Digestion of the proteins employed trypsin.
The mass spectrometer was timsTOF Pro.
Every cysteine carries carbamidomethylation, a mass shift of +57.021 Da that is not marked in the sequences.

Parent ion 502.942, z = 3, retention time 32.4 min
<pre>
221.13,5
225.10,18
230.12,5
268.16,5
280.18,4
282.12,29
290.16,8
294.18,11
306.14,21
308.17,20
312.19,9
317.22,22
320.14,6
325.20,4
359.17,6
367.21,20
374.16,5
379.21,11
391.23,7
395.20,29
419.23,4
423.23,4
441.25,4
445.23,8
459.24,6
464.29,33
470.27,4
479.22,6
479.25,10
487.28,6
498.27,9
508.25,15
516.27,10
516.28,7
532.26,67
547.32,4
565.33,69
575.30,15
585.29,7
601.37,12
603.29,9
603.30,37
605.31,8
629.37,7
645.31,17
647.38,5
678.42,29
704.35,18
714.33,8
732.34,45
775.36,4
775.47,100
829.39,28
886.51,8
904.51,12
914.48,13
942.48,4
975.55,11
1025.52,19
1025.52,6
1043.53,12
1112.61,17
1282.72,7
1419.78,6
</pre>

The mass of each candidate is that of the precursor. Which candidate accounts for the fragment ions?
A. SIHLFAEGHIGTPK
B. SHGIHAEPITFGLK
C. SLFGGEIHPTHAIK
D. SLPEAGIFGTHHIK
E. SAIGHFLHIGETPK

Answer: B

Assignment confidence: almost certain, 99%
Matched peaks: b2 at 225.10, b3 at 282.12, internal-PIT-18 at 294.18, internal-TFG at 306.14, internal-HGI at 308.17, internal-PIT at 312.19, y3 at 317.22, a4 at 367.21, internal-GIHA at 379.21, b4 at 395.20, internal-ITFG at 419.23, internal-HGIH at 445.23, y4 at 464.29, internal-PITFG at 516.28, b5 at 532.26, y5-18 at 547.32, y5 at 565.33, a6 at 575.30, b6-18 at 585.29, b6 at 603.30, internal-PITFGL at 629.37, y6 at 678.42, a7 at 704.35, b7-18 at 714.33, b7 at 732.34, y7 at 775.47, b8 at 829.39, y8-18 at 886.51, y8 at 904.51, a9 at 914.48, b9 at 942.48, y9 at 975.55, b10-18 at 1025.52, b10 at 1043.53, y10 at 1112.61, y12 at 1282.72, y13 at 1419.78